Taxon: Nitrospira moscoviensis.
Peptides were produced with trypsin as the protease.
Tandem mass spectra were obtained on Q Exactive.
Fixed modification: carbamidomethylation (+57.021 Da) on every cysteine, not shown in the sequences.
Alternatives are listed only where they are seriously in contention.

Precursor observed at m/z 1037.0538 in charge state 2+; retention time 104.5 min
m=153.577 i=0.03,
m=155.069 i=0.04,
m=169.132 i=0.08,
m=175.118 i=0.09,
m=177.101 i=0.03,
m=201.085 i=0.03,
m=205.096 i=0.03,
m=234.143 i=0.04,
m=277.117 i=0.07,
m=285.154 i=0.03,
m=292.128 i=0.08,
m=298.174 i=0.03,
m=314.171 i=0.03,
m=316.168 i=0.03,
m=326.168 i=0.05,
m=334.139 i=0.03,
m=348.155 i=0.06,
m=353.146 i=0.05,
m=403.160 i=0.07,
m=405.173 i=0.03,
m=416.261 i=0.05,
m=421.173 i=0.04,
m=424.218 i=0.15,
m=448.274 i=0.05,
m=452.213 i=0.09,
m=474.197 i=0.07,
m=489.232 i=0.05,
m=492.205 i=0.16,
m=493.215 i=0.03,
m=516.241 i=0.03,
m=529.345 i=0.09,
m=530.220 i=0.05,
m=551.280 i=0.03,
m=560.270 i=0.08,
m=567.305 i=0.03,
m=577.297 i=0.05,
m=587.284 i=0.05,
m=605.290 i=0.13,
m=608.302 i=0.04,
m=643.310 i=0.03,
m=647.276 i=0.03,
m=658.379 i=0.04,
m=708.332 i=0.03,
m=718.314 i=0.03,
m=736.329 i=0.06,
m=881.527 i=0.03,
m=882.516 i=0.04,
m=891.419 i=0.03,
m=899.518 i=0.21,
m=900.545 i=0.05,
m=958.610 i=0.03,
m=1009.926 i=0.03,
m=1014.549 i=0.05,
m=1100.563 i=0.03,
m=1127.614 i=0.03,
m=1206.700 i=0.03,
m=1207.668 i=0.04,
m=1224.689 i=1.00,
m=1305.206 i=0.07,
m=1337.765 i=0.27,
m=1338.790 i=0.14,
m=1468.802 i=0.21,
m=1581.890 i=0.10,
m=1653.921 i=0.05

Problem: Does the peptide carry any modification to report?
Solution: None.

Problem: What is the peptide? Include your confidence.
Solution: SGFEALMLPLDQLELLQR
Confidence: confident, 99%

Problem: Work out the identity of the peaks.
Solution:
1224.689,y10
1337.765,y11
1468.802,y12
899.518,y7
492.205,b5
605.290,b6
1581.890,y13
529.345,y4
175.118,y1
292.128,b3
474.197,b5-H2O
403.160,b4-H2O
277.117,int(FE)
348.155,int(FEA)
736.329,b7
1014.549,y8
326.168,int(PLD)
416.261,y3
577.297,a6
587.284,b6-H2O
421.173,b4
1207.668,y10-NH3
658.379,y5
201.085,int(EA)
718.314,b7-H2O
334.139,int(GFE)
314.171,int(EAL)
205.096,int(GF)
708.332,a7
316.168,int(ALM)
405.173,int(GFEA)
177.101,int(GF-CO)
881.527,y7-H2O